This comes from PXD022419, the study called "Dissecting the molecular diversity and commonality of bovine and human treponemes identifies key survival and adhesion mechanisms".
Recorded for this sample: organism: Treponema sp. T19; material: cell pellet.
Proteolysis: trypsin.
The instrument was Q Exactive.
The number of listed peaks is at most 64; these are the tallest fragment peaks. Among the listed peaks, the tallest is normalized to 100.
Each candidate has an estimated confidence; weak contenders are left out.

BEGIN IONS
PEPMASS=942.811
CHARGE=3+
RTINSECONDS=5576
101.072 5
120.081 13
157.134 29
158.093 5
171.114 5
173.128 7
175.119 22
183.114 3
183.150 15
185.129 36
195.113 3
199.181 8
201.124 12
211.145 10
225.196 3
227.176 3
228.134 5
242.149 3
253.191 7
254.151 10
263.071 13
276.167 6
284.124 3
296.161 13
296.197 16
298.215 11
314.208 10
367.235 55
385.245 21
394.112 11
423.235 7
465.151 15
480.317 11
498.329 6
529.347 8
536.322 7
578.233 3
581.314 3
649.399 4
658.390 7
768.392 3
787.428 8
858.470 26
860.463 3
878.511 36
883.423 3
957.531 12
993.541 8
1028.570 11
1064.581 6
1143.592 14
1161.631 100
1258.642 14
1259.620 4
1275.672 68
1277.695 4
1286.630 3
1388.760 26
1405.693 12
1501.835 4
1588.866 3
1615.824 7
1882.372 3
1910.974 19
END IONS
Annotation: y1 = 175.12, y5 = 529.35, y6 = 658.39, y7 = 787.43, y8 = 858.47, y9 = 957.53, y10 = 1028.57, y11 = 1143.59, y12 = 1258.64, y13 = 1405.69, y15 = 1615.82, y18 = 1910.97, b2 = 263.07, b3 = 394.11, b4 = 465.15, b5 = 578.23, y1-NH3 = 158.09, internal AVA = 242.15, internal PPT = 296.16, imm Q = 101.07, imm F = 120.08
Proposed peptide: M(+15.99)DMAIQPIPPTPLFDDAVAEEAGILR
P(correct): 85%
Alternatives: MDM(+15.99)AIQPIPPTPLFDDAVAEEAGILR - 10%
The fragments leave the site open.
Formula: C125H200N30O40S2; Calculated mass: 2825.3980 Da; Matched intensity: 29%; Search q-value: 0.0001; Observed mass: 2825.411 Da; Order not shown by the fragments: M1-D2, Q6-I8, P9-T11, P12-L13, A22-L25
Probably co-isolated: AILSLINPADQTLLFTR, 2+, precursor 943.55. Ions: b2 = 185.13, y2 = 276.17, b3 = 298.22, b4 = 385.25, y3 = 423.24, b5 = 498.33, y4 = 536.32, y7 = 878.51, y8 = 993.54, y9 = 1064.58, y10 = 1161.63, y11 = 1275.67, y12 = 1388.76, y13 = 1501.84, y14 = 1588.87